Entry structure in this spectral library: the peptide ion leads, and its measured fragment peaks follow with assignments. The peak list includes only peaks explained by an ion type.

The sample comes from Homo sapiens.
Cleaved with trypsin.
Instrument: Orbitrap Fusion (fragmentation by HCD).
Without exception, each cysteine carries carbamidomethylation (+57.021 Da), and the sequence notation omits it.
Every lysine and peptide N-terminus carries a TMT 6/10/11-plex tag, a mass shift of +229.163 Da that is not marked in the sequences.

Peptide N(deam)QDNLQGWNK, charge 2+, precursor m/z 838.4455
230.170,78 whole tag
345.197,100 b1
376.276,28 y1
473.258,7 b2
490.319,26 y2
588.282,27 b3
676.398,11 y3
702.325,26 b4
733.420,33 y4
787.415,9 a5
815.409,19 b5
829.432,14 p-H2O++
829.934,32 p-NH3++
844.454,9 y5-NH3
861.480,22 y5
943.466,22 b6
974.564,19 y6
1000.493,9 b7
1071.575,7 y7-NH3
1088.607,24 y7
1186.573,7 b8
1203.627,7 y8
1300.614,10 b9
1301.607,11 b9 isotope
1314.669,16 y9-NH3
1331.691,53 y9
Certainty: 99%